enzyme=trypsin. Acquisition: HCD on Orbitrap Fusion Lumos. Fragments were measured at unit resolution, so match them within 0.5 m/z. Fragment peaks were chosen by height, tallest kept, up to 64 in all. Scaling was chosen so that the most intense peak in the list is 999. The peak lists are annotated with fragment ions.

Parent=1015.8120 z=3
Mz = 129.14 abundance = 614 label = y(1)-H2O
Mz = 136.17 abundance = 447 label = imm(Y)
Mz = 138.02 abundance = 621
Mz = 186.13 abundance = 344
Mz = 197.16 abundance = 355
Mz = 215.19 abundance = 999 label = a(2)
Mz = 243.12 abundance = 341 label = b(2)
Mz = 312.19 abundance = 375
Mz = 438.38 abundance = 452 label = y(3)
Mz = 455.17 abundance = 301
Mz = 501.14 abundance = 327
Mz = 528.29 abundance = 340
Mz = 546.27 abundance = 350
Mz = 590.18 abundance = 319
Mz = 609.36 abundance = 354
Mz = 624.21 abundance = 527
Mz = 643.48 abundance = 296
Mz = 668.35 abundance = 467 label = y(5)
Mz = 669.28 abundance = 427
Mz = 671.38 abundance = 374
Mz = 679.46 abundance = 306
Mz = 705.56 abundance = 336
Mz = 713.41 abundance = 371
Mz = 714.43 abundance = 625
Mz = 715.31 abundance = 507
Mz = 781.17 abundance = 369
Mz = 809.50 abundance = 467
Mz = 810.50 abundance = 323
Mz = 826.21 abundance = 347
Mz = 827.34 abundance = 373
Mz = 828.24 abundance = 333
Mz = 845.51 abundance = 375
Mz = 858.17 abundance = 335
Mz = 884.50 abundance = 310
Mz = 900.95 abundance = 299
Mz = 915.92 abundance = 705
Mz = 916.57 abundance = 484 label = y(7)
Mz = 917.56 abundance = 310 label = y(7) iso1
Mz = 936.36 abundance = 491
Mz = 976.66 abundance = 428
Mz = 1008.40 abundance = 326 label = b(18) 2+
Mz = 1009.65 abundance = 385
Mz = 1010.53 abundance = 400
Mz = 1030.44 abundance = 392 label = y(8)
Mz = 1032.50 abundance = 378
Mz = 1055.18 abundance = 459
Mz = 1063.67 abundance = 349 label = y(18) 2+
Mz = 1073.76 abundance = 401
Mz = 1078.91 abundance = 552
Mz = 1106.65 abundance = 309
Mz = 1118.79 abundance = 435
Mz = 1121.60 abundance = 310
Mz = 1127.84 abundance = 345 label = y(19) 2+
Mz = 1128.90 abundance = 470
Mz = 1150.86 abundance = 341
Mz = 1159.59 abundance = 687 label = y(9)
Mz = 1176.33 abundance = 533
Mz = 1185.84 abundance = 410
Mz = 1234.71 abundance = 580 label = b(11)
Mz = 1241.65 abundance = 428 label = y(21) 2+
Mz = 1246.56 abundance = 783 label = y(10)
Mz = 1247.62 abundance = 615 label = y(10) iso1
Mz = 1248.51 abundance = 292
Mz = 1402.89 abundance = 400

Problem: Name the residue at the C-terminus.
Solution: Lysine, i.e. K.

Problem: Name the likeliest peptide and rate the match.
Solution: ELSSFIDKGQELCADYSENTFTEYKK
Certainty: probable, 90%

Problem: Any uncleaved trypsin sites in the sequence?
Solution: Missed sites: 2, after K8 and K25.

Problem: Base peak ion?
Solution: m/z 215.19 is assigned as a(2), that is, the first 2 residues (EL), charge 1+, minus CO.